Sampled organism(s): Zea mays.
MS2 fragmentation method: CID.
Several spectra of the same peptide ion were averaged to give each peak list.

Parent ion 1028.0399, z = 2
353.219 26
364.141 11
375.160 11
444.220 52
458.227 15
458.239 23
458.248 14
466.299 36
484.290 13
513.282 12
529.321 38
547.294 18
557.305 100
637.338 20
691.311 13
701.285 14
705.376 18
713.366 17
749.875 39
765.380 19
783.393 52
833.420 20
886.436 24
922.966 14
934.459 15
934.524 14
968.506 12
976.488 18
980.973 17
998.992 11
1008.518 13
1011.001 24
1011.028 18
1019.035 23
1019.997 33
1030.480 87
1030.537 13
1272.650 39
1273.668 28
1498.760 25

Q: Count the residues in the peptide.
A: The peptide is 19 residues long.

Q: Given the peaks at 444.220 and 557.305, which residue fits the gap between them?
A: A residue mass of 113.084, that of leucine or isoleucine (L/I), matches the observed gap of 113.085.

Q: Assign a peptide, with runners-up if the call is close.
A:
* VLAC(+57.02)LPEPQLTGAASLVC(+57.02)R 0.99

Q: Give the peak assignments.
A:
* 444.220 = b4
* 458.239 = internal LAC(+57.02)L
* 547.294 = y4
* 557.305 = b5
* 705.376 = y6
* 749.875 = y14^2
* 765.380 = b7-H2O
* 783.393 = b7
* 833.420 = y8
* 886.436 = y16^2
* 934.459 = y9
* 1008.518 = b9
* 1019.035 = parent-H2O^2
* 1030.537 = y10-NH3
* 1272.650 = y12
* 1273.668 = y12 13C
* 1498.760 = y14

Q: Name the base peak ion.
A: Ion b5 is the peak at m/z 557.305: the first 5 residues (VLACL), charge 1+.

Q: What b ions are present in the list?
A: b4, b5, b7 and b9.